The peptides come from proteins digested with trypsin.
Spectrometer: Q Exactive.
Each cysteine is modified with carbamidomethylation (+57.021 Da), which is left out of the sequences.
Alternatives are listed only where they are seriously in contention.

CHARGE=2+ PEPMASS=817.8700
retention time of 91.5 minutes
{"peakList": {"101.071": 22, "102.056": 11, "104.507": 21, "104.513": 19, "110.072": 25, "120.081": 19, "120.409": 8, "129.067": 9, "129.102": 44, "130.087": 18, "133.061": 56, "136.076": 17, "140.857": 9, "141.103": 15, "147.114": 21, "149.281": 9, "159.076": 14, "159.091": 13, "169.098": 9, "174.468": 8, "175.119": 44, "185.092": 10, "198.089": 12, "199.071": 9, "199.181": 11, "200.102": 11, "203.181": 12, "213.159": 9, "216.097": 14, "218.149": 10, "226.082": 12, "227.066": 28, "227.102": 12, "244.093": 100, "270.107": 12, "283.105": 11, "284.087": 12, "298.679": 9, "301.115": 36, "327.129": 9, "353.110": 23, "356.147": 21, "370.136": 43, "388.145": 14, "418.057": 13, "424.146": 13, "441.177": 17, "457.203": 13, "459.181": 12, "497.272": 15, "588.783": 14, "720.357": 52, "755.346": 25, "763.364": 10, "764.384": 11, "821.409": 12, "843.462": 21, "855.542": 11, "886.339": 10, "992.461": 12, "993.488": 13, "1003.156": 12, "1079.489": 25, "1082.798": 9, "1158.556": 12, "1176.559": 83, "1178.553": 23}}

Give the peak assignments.
147.114 = y1 +K | 218.149 = y2 +A | 720.357 = y6 | 821.409 = y7 +T | 992.461 = y9 +GN | 1079.489 = y10 +S | 1176.559 = y11 +P | 588.783 = y11²⁺ | 244.093 = b2 +DQ | 301.115 = b3 +G | 388.145 = b4 +S | 459.181 = b5 +A | 129.102 = y1-H2O | 130.087 = y1-NH3 | 1158.556 = y11-H2O | 226.082 = b2-H2O | 227.066 = b2-NH3 | 283.105 = b3-H2O | 284.087 = b3-NH3 | 370.136 = b4-H2O | 441.177 = b5-H2O | 216.097 = a2 | 141.103 = internal-AP-CO | 159.076 = internal-SA | 169.098 = internal-AP | 185.092 = internal-PS | 227.102 = internal-PE | 356.147 = internal-PEE | 457.203 = internal-PSGNT | 101.071 = imm. Q | 102.056 = imm. E | 120.081 = imm. F

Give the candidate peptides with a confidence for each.
DQGSAPSGNTPEEFAK
ID confidence: 99%
Alternative assignments: none

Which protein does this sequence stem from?
Tripartite tricarboxylate transporter family receptor (L490_3873, A0ABR4RAC9), residues 291 to 306.

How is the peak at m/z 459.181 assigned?
For m/z 459.181, the assignment is b5: the first 5 residues (DQGSA), charge 1+.

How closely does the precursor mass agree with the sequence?
The expected m/z is 817.8683, making the error +2.1 ppm.

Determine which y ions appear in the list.
y1, y2, y6, y7, y9, y10 and y11.